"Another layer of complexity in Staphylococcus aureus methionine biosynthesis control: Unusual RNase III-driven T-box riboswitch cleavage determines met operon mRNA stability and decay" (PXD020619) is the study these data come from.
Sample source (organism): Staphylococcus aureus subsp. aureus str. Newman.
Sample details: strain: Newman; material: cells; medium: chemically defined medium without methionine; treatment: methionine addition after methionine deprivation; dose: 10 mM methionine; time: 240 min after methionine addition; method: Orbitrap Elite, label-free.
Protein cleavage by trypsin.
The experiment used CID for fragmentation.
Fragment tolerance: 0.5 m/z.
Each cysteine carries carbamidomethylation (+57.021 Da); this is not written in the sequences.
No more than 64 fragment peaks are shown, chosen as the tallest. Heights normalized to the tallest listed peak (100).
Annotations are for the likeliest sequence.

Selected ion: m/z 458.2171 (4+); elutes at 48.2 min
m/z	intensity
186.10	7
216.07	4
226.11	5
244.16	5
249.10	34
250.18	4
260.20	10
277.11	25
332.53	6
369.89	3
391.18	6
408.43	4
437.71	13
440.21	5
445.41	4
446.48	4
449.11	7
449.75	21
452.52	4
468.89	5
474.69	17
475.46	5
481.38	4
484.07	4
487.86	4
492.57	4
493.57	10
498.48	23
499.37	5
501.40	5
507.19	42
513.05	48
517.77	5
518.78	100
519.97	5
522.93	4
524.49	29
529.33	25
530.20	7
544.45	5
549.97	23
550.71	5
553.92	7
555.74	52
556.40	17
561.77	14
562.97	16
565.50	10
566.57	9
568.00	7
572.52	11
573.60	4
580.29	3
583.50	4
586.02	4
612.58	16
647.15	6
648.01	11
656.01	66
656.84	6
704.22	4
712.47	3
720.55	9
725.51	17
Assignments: 249.10: a2, 260.20: y2, 277.11: b2, 391.18: b3, 437.71: y11^3, 498.48: y8^2, 518.78: y13^3, 524.49: b13^3, 561.77: y14^3, 562.97: y9^2, 612.58: y10^2, 656.01: y11^2, 720.55: y12^2
Best hit: FENESVEHFANHEIK
Confidence: 0.50
Other possibilities: FENESVEHFANHELK, 0.50
Leucine and isoleucine cannot be told apart here.